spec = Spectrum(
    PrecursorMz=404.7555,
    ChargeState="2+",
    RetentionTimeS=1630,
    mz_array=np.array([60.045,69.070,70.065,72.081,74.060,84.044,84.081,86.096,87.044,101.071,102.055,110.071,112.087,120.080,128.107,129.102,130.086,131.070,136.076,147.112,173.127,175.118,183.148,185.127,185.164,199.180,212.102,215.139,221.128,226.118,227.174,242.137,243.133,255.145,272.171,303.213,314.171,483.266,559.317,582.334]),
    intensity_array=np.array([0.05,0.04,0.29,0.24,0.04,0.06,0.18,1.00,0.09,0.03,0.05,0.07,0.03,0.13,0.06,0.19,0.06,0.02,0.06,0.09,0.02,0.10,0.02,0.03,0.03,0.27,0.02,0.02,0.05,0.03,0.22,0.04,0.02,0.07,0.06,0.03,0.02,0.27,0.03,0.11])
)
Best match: ILVPNPR - 90%
Error: -0.3 ppm
Explained intensity: 64%
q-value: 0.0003
Measured neutral mass: 807.496 Da
Order taken from the database: P4-N5
Peak labels:
ion	m/z
P immonium	70.07
V immonium	72.08
L/I immonium	86.10
R-NH3 immonium	112.09
y(1)	175.12
a(2)	199.18
internal PN	212.10
b(2)	227.17
y(4)++	242.14
y(2)-NH3	255.15
y(2)	272.17
y(4)	483.27
y(5)	582.33

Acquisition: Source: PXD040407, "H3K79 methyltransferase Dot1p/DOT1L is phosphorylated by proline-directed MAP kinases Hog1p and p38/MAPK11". Sample origin: Saccharomyces cerevisiae. The study maps sites on the H3K79 methyltransferase Dot1p that are phosphorylated by the MAP kinase Hog1p, using in vitro kinase assays with dead-kinase controls (Hog1p-K52R, Hog1p-D144A) to rule out co-purified kinases. This entry holds one run: Dot1p purified from a yeast hog1 slt2 double-knockout strain. Peptides analysed by nano-LC-MS/MS with HCD on an Orbitrap (Q Exactive). The sample was digested using trypsin. Analysis was carried out on Q Exactive HF.